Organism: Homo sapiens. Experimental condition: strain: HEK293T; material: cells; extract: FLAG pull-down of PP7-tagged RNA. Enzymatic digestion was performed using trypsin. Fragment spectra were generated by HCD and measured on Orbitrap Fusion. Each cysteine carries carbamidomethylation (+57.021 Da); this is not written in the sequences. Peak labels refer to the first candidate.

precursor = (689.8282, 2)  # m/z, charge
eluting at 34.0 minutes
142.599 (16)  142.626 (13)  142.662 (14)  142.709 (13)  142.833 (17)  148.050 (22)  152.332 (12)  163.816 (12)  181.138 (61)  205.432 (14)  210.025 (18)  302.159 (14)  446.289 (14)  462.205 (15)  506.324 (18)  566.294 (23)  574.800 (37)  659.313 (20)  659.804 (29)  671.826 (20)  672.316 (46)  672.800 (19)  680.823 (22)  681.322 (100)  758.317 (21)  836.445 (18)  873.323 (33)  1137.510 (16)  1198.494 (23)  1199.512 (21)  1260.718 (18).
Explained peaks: no assignments
Best candidate: unassigned